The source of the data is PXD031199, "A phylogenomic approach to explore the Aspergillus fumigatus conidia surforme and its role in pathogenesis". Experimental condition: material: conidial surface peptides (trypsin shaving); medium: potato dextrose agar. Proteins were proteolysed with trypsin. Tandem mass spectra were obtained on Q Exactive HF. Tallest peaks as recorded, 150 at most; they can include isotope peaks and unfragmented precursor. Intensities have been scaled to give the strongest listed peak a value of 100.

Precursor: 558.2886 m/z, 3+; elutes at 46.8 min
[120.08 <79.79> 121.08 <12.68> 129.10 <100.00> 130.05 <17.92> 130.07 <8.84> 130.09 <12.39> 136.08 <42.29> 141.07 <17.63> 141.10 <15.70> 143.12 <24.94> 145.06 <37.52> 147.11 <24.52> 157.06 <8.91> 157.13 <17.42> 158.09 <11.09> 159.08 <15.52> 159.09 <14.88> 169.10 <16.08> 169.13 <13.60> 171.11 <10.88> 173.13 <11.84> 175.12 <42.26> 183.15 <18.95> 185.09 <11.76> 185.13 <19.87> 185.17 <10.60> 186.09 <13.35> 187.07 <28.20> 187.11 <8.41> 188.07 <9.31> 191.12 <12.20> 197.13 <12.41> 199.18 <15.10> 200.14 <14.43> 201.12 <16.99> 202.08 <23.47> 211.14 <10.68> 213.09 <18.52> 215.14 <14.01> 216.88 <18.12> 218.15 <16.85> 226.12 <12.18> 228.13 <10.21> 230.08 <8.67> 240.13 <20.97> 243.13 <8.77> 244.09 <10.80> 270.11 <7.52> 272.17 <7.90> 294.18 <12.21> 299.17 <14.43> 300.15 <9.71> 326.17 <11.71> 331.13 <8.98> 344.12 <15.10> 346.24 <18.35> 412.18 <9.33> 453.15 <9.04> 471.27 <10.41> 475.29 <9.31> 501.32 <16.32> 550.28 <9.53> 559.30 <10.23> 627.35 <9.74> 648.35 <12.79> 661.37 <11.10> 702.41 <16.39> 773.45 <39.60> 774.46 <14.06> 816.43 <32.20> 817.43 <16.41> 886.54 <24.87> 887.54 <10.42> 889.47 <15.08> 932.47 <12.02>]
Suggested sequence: SGGEGGNDILANIEKAK
How sure: almost certain, 99%
Molecular formula: C69H117N21O27
Calculated mass: 1671.8428 Da
Bond coverage: 10 of 16
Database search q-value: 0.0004
Annotated peaks: y1-H2O at 129.10, y1-NH3 at 130.09, b2 at 145.06, y1 at 147.11, y2-H2O at 200.14, y2-NH3 at 201.12, b3 at 202.08, y2 at 218.15, b4 at 331.13, y3 at 346.24, y4 at 475.29, y6 at 702.41, y7 at 773.45, y7 isotope at 774.46, y8 at 886.54, y8 isotope at 887.54